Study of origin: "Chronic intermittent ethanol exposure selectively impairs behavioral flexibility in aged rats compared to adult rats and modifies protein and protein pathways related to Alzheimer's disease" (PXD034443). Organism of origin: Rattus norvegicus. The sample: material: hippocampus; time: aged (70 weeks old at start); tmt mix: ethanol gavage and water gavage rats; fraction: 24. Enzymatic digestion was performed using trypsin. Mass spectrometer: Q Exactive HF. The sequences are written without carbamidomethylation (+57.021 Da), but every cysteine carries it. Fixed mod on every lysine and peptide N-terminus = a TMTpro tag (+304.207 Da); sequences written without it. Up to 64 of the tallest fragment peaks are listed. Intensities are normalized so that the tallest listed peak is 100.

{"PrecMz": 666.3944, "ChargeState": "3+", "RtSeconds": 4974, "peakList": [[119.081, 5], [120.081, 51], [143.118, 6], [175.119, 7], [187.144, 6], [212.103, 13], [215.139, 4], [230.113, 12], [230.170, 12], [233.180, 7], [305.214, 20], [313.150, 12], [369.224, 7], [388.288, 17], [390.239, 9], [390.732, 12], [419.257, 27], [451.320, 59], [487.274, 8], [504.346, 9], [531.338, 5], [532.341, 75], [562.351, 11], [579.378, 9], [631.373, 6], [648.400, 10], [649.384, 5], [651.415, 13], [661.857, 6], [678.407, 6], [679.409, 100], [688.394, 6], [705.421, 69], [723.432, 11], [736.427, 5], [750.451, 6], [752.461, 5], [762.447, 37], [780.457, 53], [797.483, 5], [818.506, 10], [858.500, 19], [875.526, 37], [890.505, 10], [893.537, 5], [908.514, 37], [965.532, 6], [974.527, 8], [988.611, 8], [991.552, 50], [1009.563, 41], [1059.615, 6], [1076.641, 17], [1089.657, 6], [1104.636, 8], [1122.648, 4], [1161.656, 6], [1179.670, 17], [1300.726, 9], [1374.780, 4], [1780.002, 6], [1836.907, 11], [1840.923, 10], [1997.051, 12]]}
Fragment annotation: 120.08 is Imm-F, 187.14 is int. TL-CO, 212.10 is int. TQ-H2O, 215.14 is int. TL, 230.11 is int. TQ, 305.21 is cleaved tag, 419.26 is b1, 451.32 is y1, 504.35 is a2, 532.34 is b2, 562.35 is y2-NH3, 579.38 is y2, 631.37 is y3-NH3, 648.40 is y3, 651.42 is a3, 679.41 is b3, 688.39 is y4-NH3, 705.42 is y4, 752.46 is a4, 762.45 is b4-H2O, 780.46 is b4, 818.51 is y5, 858.50 is y6-NH3, 875.53 is y6, 890.51 is b5-H2O, 908.51 is b5, 988.61 is y7, 991.55 is b6-H2O, 1009.56 is b6, 1089.66 is y8, 1104.64 is b7-H2O, 1122.65 is b7, 1161.66 is b8-H2O, 1179.67 is b8
Suggested sequence: NLFTQTLGLGS(-18.01)QK [fairly confident]
Formula: C78[13C]14H151N19[15N]4O25
Precursor error: +0.6 ppm
Matched intensity: 78%
Bond coverage: 12 of 12
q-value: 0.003
Neutral mass: 1996.161 Da